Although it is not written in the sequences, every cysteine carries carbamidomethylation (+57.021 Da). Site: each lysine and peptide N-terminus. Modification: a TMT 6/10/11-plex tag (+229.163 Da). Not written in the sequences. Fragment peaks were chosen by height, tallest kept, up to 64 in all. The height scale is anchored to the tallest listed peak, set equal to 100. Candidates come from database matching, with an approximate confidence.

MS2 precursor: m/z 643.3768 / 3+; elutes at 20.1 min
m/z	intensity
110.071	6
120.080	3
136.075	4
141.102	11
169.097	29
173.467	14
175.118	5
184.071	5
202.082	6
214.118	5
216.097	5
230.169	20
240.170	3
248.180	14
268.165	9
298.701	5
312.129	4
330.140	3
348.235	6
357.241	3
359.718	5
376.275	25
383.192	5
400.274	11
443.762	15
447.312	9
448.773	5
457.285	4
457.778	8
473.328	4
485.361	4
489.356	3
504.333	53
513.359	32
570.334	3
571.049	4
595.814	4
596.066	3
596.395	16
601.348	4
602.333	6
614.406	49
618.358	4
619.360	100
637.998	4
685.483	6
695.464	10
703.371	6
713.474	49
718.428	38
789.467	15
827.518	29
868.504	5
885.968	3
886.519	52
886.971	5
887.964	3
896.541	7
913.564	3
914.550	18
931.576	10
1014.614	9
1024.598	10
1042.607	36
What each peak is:
m/z 141.102: internal PA-CO
m/z 169.097: internal PA
m/z 184.071: internal NS-H2O
m/z 202.082: internal NS
m/z 214.118: internal VN
m/z 216.097: internal SQ
m/z 230.169: cleaved tag
m/z 268.165: internal PAV
m/z 312.129: internal NSQ-H2O
m/z 330.140: internal NSQ
m/z 359.718: y(5)++
m/z 376.275: y(1)
m/z 383.192: internal PAVN[+0.9840]
m/z 400.274: b(2)
m/z 443.762: y(7)++
m/z 447.312: y(2)
m/z 485.361: a(3)
m/z 504.333: y(3)
m/z 513.359: b(3)
m/z 596.395: b(4)-H2O
m/z 601.348: y(4)-H2O
m/z 602.333: y(4)-NH3
m/z 614.406: b(4)
m/z 619.360: y(4)
m/z 685.483: a(5)
m/z 695.464: b(5)-H2O
m/z 713.474: b(5)
m/z 718.428: y(5)
m/z 789.467: y(6)
m/z 827.518: b(6)
m/z 886.519: y(7)
m/z 896.541: b(7)-H2O
m/z 914.550: b(7)
m/z 1014.614: a(8)
m/z 1024.598: b(8)-H2O
m/z 1042.607: b(8)
Proposed sequence: GLITVNSQPAVN[+0.9840]GAK
Estimated confidence: very strong, 99%
Modified residues: deamidation on N12; Molecular formula: C79[13C]8H148N20[15N]2O26; Precursor mass error: -3.0 ppm; Intensity explained: 83%; Cleavages seen: 13 of 14; Neutral mass: 1927.109 Da; Order not shown by the fragments: G1-L2

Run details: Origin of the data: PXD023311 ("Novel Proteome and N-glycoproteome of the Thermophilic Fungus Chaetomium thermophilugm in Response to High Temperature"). Sample: Thermochaetoides thermophila. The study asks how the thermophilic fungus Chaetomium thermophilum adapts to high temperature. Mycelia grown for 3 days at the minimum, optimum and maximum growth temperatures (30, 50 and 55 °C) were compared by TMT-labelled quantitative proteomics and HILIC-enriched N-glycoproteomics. Sample conditions: strain: CGMCC 3.17990; material: mycelium; medium: CCM medium; time: 3 days growth; temperature: 30, 50 and 55 °C mixed in one TMT set; fraction: 10. Enzyme: trypsin. Mass spectrometer Q Exactive Plus, fragmentation HCD.